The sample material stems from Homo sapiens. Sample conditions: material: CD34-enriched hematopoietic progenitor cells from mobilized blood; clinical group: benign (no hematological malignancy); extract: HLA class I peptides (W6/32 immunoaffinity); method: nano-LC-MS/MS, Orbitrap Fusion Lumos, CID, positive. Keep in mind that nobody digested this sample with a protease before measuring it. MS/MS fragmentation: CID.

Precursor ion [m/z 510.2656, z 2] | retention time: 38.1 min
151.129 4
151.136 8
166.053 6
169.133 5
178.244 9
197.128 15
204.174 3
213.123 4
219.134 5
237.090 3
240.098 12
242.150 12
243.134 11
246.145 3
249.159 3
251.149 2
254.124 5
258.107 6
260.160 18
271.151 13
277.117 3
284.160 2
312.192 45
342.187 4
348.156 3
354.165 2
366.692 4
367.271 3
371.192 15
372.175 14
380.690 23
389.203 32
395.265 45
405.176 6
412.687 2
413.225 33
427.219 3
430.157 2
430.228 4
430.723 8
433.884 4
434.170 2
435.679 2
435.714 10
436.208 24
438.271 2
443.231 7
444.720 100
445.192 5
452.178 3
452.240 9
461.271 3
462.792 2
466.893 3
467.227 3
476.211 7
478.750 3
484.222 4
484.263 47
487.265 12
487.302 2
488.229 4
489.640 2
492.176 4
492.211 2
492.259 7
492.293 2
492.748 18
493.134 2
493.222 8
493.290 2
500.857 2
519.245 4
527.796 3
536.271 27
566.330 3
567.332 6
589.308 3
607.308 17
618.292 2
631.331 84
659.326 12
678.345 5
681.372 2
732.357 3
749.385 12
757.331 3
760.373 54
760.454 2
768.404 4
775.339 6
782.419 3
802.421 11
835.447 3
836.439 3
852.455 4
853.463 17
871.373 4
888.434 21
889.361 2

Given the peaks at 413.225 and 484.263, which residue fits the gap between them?
They sit 71.038 apart, and that matches alanine (A) (residue mass 71.037).

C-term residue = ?
L/I, that is, leucine or isoleucine.

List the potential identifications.
NRAAAFEQL
Confidence: 0.99

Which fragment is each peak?
240.098	internal EQ-H2O
242.150	y2-H2O
243.134	y2-NH3
254.124	b2-NH3
258.107	internal EQ
260.160	y2
271.151	b2
277.117	internal FE
342.187	b3
348.156	internal AFE
371.192	y3-H2O
372.175	y3-NH3
380.690	b7(2+)
389.203	y3
405.176	internal FEQ
413.225	b4
435.714	b8-H2O(2+)
436.208	b8-NH3(2+)
444.720	b8(2+)
476.211	internal AFEQ
484.263	b5
519.245	y4-NH3
536.271	y4
607.308	y5
631.331	b6
678.345	y6
732.357	y7-NH3
749.385	y7
760.373	b7
888.434	b8
Likely also present: LPQVQNTAM(+15.99), charge 2, m/z 509.25; its peaks: y1 166.053, y2 237.090, b4 438.271, y4 452.178, b5 566.330, b8 852.455